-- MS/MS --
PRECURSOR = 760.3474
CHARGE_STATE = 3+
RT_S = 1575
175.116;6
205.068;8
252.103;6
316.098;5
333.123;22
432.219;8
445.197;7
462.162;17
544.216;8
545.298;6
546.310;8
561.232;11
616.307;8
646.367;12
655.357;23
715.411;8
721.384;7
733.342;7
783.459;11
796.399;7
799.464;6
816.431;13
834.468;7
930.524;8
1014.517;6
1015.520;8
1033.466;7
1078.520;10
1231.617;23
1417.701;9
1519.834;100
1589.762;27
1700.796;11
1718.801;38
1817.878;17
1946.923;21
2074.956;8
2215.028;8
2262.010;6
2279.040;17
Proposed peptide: M[+15.9949]GQEVEGDSVGDEFKGYIFR - 99%
Calculated monoisotopic mass: 2278.0212 Da
Mass error: -0.4 ppm
Backbone bonds with an ion: 11 of 19
Observed mass: 2278.020 Da
Residues whose order the peaks leave open: M1-G2, G7-D8, S9-V10, G11-E13, G16-F19
Peak identities: 175.116 -> y1 | 205.068 -> b2 | 316.098 -> b3-NH3 | 333.123 -> b3 | 462.162 -> b4 | 544.216 -> b5-NH3 | 561.232 -> b5 | 616.307 -> y10++ | 655.357 -> y5 | 783.459 -> y6 | 930.524 -> y7 | 1231.617 -> y10 | 1417.701 -> y12 | 1589.762 -> y14 | 1700.796 -> y15-H2O | 1718.801 -> y15 | 1817.878 -> y16 | 1946.923 -> y17 | 2074.956 -> y18 | 2279.040 -> parent

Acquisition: The sample: organism: Schwanniomyces etchellsii; strain: CECT 11406; material: yeast cells. The digest was prepared with trypsin. Analysis was carried out on TripleTOF 6600+.